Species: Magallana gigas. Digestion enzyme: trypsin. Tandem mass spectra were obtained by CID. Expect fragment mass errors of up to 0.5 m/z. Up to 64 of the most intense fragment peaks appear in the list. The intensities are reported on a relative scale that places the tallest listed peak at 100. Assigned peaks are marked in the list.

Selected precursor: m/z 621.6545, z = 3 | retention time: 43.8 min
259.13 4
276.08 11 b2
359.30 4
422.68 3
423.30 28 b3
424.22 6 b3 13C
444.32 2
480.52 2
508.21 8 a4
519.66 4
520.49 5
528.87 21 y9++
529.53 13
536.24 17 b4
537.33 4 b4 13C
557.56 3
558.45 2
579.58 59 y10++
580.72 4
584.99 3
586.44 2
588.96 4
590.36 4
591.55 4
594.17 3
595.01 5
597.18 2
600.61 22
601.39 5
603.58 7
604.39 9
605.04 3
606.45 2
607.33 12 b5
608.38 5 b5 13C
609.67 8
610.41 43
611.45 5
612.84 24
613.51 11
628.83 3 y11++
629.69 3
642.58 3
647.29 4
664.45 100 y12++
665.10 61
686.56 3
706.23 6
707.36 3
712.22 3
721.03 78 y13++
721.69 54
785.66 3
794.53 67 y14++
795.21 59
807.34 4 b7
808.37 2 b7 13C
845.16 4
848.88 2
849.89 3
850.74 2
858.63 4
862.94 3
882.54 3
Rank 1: M[Oxidation]QFIAVTPPSTEVRDR
Confidence: 99%
Close rivals: nothing close
Modified residues: oxidation on M1 | Elemental formula: C80H131N23O26S | Monoisotopic mass: 1861.9356 Da | Precursor mass error: +3.2 ppm | Matched intensity: 49% | Cleavages seen: 6 of 15 | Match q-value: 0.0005 | Measured neutral mass: 1861.942 Da | Order taken from the database: M1-Q2, P8-R16